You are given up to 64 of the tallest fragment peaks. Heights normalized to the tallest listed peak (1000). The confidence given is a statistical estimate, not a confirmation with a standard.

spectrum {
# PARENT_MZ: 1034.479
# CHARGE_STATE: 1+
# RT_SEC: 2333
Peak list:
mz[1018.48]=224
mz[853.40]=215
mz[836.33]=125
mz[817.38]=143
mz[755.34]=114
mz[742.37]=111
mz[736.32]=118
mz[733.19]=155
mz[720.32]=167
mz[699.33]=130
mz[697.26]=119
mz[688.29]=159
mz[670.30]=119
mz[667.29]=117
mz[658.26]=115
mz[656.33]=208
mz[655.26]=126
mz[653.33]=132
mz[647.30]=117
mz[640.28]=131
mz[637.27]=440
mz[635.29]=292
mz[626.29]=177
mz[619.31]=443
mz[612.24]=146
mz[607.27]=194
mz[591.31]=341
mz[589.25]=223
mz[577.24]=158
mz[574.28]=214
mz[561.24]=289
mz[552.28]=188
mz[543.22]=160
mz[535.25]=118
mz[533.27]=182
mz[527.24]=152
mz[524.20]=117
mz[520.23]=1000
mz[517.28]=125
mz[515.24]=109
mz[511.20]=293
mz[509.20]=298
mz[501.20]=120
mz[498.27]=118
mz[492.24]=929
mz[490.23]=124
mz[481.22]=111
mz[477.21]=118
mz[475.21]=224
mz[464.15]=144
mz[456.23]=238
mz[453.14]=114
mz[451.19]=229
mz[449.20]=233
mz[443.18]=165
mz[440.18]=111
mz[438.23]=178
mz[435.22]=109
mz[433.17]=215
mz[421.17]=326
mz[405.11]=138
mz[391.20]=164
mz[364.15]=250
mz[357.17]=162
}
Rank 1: YEAGVVSFY - 0.99
Chemical formula: C50H67N9O15
Share of listed intensity explained: 30%
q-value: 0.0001
Protein's organism: Homo sapiens
Observed mass: 1033.472 Da
Order not fixed by the main ion series: Y1-E2, S7-F8
Marked peaks: b5 at 520.23, a5 at 492.24, b6 at 619.31, a6 at 591.31, b4 at 421.17, b3 at 364.15, b8 at 853.40, y6-H2O at 653.33, y7 at 742.37, y4 at 515.24

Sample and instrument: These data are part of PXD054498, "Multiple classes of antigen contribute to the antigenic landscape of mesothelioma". The sample material stems from Homo sapiens. The peptides went into the measurement without being digested by a protease. Acquisition was done on Bruker Daltonics timsTOF series.